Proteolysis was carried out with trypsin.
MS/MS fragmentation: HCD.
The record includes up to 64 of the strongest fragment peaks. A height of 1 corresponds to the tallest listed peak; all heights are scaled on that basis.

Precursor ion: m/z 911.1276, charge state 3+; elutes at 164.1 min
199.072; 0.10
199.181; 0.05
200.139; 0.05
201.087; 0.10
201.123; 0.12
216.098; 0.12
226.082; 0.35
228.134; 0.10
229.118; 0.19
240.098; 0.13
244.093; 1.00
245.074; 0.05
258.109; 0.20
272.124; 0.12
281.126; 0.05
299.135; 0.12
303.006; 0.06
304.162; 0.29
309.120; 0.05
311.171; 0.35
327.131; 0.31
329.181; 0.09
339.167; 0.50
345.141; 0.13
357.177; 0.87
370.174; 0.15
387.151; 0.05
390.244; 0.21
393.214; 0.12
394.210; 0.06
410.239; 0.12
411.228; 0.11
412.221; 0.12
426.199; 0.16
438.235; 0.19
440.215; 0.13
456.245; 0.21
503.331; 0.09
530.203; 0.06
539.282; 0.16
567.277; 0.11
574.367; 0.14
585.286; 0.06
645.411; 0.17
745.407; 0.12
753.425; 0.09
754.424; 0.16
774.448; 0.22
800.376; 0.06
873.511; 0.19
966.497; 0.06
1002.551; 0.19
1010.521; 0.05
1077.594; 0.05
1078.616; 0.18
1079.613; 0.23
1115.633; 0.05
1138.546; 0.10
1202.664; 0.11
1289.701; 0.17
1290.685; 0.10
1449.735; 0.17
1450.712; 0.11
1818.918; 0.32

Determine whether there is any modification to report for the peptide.
Affirmative: carbamidomethylation on C13.

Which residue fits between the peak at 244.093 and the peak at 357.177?
The gap is 113.084, which matches leucine or isoleucine (L/I), residue mass 113.084.

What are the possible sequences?
- ENLVEQSIPSNAC(cam)SSLEVEAAISRK, 99%

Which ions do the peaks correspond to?
200.139 [internal NL-CO], 201.087 [internal EA], 201.123 [internal SI], 216.098 [a2+], 226.082 [b2-H2O+], 228.134 [internal NL], 229.118 [internal VE], 240.098 [internal EQ-H2O], 244.093 [b2+], 258.109 [internal EQ], 272.124 [internal EAA], 281.126 [internal PSN-H2O], 299.135 [internal PSN], 327.131 [internal EQS-H2O], 329.181 [a3+], 339.167 [b3-H2O+], 345.141 [internal EQS], 357.177 [b3+], 370.174 [internal PSNA], 390.244 [y3+], 412.221 [internal IPSN], 438.235 [b4-H2O+], 456.245 [b4+], 503.331 [y4+], 530.203 [internal PSNAC(cam)], 567.277 [b5-H2O+], 574.367 [y5+], 585.286 [b5+], 645.411 [y6+], 774.448 [y7+], 800.376 [b7+], 873.511 [y8+], 966.497 [y18++], 1002.551 [y9+], 1010.521 [b9+], 1115.633 [y10+], 1138.546 [y21++], 1202.664 [y11+], 1289.701 [y12+], 1449.735 [y13+], 1818.918 [y17+]

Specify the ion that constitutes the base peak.
m/z 244.093 is due to b2+, that is, the first 2 residues (EN), charge 1+.

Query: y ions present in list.
y3, y4, y5, y6, y7, y8, y9, y10, y11, y12, y13, y17, y18 and y21.